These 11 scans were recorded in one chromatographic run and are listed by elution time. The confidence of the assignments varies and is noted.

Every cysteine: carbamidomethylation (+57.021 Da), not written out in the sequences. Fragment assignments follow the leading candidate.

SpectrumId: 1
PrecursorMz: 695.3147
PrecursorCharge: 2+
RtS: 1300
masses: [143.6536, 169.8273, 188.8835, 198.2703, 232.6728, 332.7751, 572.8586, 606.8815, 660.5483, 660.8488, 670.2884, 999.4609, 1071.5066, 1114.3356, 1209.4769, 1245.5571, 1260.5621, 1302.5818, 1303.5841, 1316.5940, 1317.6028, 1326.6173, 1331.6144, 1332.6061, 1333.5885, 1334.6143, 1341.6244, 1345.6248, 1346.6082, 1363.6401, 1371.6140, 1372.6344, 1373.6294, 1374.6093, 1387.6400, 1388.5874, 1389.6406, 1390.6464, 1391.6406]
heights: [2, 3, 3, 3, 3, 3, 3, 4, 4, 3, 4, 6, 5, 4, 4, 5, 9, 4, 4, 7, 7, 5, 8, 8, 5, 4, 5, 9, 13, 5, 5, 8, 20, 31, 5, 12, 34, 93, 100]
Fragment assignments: -
What it could be: no peptide assigned

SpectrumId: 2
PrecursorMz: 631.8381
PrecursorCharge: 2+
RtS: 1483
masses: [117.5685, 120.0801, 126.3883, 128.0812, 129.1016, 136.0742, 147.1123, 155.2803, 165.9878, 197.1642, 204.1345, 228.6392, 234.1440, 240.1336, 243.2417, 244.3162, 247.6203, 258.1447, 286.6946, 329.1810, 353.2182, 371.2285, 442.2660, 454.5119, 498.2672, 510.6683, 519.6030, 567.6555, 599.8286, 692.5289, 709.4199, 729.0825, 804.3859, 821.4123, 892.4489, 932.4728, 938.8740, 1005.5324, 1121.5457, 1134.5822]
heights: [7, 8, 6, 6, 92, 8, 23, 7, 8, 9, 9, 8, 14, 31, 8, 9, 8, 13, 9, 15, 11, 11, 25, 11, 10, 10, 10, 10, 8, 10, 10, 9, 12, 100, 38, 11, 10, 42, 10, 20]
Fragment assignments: 147.1123 y1 +K; 204.1345 y2 +G; 892.4489 y8; 1005.5324 y9 +L; 1134.5822 y10 +E; 258.1447 b2 +KE; 371.2285 b3 +L; 129.1016 y1-H2O; 240.1336 b2-H2O; 353.2182 b3-H2O
What it could be:
#1 KELIKGM[Oxidation]NEGK, 0.75

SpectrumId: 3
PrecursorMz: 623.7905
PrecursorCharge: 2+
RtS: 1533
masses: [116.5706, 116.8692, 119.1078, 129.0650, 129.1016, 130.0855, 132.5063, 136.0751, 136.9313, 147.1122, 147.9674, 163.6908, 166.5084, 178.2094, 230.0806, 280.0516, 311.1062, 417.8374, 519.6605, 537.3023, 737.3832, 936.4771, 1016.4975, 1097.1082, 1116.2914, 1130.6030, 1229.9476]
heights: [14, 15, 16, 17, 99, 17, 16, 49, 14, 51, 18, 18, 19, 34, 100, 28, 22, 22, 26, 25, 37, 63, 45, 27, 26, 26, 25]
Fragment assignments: -
What it could be: unidentified

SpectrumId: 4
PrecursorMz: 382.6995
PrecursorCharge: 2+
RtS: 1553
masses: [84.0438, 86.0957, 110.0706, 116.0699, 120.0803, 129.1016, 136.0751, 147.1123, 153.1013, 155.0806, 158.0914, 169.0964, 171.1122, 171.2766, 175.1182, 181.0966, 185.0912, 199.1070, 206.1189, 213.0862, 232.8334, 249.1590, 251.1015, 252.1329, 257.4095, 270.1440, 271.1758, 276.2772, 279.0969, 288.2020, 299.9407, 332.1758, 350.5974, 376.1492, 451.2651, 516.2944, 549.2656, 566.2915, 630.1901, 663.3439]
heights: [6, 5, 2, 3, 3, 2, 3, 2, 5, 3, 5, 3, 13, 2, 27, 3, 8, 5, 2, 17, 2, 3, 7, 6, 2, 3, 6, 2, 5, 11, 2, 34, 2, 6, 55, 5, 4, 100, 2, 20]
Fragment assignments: -
What it could be: no confident match

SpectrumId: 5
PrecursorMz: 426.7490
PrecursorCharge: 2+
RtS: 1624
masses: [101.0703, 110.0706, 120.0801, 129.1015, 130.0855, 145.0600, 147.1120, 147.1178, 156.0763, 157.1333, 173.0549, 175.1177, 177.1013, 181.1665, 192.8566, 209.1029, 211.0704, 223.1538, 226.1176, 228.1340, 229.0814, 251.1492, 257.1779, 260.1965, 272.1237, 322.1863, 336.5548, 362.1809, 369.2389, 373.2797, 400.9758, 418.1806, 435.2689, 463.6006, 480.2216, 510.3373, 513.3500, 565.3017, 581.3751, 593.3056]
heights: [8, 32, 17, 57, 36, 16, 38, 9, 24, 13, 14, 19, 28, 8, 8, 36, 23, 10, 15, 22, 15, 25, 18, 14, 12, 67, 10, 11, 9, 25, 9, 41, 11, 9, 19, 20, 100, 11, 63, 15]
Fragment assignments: -
What it could be: not identified

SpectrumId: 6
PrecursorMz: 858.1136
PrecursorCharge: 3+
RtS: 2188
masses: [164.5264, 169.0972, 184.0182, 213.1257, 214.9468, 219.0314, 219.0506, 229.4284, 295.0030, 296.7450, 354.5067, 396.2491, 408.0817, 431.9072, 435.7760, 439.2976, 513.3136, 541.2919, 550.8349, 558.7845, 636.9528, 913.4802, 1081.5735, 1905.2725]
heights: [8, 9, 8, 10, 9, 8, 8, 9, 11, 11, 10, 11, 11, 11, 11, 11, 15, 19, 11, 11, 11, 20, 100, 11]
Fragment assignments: 513.3136 y4; 1081.5735 y19^2+; 169.0972 b2 +AP
What it could be:
#1 APEIEQYIIMGELSLDGSLQPIR, 0.25

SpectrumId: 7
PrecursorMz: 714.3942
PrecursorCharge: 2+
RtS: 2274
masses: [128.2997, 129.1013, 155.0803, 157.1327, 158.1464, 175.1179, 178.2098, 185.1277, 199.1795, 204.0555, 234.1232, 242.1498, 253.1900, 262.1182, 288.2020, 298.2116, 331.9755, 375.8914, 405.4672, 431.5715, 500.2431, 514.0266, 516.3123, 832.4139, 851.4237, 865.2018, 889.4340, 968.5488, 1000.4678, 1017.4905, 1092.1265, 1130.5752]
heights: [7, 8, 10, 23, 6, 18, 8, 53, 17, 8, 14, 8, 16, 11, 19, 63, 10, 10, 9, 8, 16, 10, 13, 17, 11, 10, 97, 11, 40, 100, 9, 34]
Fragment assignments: -
What it could be: unassigned

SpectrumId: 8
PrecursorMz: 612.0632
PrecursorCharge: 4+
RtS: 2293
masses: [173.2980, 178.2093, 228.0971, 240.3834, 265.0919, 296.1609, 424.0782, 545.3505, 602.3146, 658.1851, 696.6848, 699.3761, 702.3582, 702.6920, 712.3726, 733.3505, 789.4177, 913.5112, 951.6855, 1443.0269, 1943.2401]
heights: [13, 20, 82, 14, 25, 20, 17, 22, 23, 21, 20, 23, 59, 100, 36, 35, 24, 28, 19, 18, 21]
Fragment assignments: -
What it could be: not identified

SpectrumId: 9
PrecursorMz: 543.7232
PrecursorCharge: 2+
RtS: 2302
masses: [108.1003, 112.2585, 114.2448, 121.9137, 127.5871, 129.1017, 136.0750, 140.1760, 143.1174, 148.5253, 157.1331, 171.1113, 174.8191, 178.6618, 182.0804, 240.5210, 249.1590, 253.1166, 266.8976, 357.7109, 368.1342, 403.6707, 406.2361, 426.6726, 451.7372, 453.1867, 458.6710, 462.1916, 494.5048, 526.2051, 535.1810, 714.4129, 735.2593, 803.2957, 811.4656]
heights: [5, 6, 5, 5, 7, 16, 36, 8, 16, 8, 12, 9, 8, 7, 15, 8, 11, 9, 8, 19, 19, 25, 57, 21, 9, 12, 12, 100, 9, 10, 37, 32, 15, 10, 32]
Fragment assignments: -
What it could be: none found

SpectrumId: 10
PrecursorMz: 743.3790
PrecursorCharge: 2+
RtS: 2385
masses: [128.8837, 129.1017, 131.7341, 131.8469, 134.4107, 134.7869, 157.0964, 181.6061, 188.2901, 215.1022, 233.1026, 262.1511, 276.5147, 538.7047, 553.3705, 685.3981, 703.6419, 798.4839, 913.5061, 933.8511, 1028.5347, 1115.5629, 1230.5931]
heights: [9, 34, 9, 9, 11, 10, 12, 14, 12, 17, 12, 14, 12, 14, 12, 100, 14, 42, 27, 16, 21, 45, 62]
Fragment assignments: -
What it could be: none found

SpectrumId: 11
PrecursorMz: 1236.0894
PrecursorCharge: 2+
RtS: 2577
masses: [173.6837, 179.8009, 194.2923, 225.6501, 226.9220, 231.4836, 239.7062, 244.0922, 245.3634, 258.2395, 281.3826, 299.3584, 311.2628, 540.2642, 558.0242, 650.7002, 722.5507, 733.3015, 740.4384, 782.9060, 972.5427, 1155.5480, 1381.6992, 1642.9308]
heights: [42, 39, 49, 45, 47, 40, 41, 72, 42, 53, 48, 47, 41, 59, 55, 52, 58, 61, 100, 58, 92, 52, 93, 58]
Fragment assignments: -
What it could be: not identified

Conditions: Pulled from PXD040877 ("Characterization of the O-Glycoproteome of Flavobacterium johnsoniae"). Sampled organism(s): Flavobacterium johnsoniae UW101. Sample conditions: strain: UW101; extract: SDS-PAGE gel bands, trypsin digest. enzyme=trypsin. The mass spectrometer was Orbitrap Fusion Lumos.